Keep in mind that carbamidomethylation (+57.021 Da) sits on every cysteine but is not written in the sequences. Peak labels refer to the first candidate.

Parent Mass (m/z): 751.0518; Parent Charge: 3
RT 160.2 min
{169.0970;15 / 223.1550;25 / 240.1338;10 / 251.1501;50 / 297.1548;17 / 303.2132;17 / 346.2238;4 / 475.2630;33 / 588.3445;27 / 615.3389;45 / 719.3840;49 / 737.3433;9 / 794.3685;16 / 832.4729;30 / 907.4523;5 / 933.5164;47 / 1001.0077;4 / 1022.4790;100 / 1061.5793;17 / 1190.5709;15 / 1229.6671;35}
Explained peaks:
mz,ion
169.0970,int. PA
223.1550,a2
240.1338,b4++
251.1501,b2
297.1548,int. PAQ
303.2132,y2
346.2238,b3-H2O
475.2630,y4
588.3445,y5
615.3389,y11++
719.3840,y6
737.3433,b6
794.3685,b7
832.4729,y7
907.4523,b8
933.5164,y8
1001.0077,y18++
1022.4790,b9
1061.5793,y9
1190.5709,b11
1229.6671,y11
Interpretation: HLLDEEGLDPAQTLMIGDRK, 0.99
Monoisotopic mass: 2250.1314 Da | Mass error: +0.9 ppm | Explained intensity: 100% | Measured neutral mass: 2250.134 Da | Stretches of unproven order: H1-L2, L3-D4, P10-A11, G17-D18, R19-K20

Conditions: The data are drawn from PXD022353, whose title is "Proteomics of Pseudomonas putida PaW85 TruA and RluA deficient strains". Species sampled: Pseudomonas putida KT2440. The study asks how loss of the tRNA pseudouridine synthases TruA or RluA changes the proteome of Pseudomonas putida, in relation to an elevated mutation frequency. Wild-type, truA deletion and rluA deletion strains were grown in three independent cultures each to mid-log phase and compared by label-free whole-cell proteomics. The sample: strain: PaW85 (KT2440 isogenic); material: whole cells; genotype: wild type; medium: M9 glucose + casamino acids; time: mid-log phase. Proteins were subjected to digestion with trypsin. Acquisition instrument: LTQ Orbitrap XL.